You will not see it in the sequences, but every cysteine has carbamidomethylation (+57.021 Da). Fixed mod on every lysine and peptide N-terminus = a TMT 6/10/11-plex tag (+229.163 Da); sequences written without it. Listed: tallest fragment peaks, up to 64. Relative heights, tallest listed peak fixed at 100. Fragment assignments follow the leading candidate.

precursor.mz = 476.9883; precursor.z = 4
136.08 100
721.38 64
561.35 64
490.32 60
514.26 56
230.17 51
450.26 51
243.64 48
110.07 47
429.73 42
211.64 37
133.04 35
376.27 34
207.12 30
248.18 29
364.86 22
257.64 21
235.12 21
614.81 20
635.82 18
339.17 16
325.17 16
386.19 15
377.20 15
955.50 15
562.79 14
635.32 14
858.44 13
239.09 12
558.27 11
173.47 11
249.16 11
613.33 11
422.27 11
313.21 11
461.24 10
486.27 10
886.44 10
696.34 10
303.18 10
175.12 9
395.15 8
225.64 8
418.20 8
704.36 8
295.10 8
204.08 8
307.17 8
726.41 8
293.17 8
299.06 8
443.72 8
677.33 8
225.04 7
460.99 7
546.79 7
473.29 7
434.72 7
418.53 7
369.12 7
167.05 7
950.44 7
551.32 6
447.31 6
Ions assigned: {"376.27": "y1", "490.32": "y2", "561.35": "y3", "721.38": "y4", "858.44": "y5", "429.73": "y5++", "955.50": "y6", "558.27": "y7++", "614.81": "y8++", "696.34": "y9++", "377.20": "b1", "514.26": "b2", "257.64": "b2++", "677.33": "b3", "339.17": "b3++", "950.44": "b5", "473.29": "y2-NH3", "704.36": "y4-NH3", "450.26": "b2-CH4SO", "613.33": "b3-CH4SO", "726.41": "b4-CH4SO", "886.44": "b5-CH4SO", "486.27": "a2", "460.99": "precursor-CH4SO++++", "207.12": "internal PH-CO", "235.12": "internal PH", "395.15": "internal CPH", "110.07": "imm. H", "133.04": "imm. C(cam)", "136.08": "imm. Y", "230.17": "intact tag", "461.24": "precursor-CH4SO++++ isotope"}
Sequence: M(ox)HYLCPHCANK (confident)
Chemical formula: C76[13C]8H131N21[15N]2O21S3
Calculated mass: 1903.9261 Da
Matched intensity: 68%
Bond coverage: 10 of 10
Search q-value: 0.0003
Protein: Large ribosomal subunit protein bL32m (CTHT_0001710, G0RZ50)
Protein positions: 111-121
Precursor neutral mass: 1903.924 Da
Order not fixed by the main ion series: none

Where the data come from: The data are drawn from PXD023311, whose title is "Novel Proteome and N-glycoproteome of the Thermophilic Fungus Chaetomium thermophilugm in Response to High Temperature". Species: Thermochaetoides thermophila. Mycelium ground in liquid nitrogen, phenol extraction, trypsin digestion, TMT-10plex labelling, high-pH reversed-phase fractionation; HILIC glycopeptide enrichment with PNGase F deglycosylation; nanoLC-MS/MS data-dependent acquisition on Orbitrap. Protein cleavage by trypsin. MS instrument: Q Exactive Plus | fragmentation: HCD.